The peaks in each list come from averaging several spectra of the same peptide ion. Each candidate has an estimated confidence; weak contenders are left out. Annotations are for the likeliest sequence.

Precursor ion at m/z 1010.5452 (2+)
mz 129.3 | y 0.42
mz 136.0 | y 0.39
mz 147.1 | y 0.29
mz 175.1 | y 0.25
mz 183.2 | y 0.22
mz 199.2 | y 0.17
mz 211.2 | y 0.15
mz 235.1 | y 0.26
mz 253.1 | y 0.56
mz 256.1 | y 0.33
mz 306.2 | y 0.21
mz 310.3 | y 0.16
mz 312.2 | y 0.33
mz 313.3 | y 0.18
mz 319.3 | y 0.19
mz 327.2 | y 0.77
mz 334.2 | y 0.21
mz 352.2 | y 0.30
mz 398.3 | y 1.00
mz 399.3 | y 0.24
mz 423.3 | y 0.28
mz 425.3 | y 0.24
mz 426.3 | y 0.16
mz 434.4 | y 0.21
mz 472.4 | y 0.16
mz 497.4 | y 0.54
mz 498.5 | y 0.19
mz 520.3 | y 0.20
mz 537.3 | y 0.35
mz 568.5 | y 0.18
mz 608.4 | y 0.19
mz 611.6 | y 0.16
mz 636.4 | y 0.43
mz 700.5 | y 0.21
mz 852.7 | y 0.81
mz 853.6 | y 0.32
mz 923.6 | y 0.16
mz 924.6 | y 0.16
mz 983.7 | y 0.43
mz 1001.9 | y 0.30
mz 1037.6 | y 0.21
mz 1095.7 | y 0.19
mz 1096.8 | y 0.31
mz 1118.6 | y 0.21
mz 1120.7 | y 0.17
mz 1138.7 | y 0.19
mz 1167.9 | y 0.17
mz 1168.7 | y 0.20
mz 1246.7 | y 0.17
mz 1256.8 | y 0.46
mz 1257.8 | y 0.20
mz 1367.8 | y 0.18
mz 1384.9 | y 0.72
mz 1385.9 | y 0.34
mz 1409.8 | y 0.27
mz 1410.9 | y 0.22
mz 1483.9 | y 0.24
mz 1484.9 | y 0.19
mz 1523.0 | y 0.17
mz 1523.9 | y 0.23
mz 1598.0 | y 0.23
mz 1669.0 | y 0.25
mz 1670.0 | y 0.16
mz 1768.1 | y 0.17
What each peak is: {"175.1": "y1", "235.1": "b2-H2O", "253.1": "b2", "334.2": "b3-H2O", "352.2": "b3", "423.3": "b4", "472.4": "y4", "520.3": "b5-NH3", "537.3": "b5", "568.5": "y5-NH3", "608.4": "a6", "636.4": "b6", "852.7": "y8", "853.6": "y8 isotope", "923.6": "b17^2+", "924.6": "b8", "983.7": "y9", "1001.9": "p-H2O^2+", "1037.6": "b9", "1096.8": "y10", "1168.7": "b10", "1256.8": "y11", "1257.8": "y11 isotope", "1367.8": "y12-NH3", "1384.9": "y12", "1385.9": "y12 isotope", "1483.9": "y13", "1484.9": "y13 isotope", "1598.0": "y14", "1669.0": "y15", "1670.0": "y15 isotope", "1768.1": "y16"}
Candidate: HDVANVQC[Carbamidomethyl]LMPGLILAIR
P(correct): 0.99
Also possible: nothing close
PTMs: carbamidomethylation on C8
Chemical formula: C88H150N26O24S2
Matched intensity: 52%

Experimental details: In terms of species, the sample is from Zea mays. How were the ions fragmented? By HCD. MS2 resolution: low (0.5 m/z tolerance).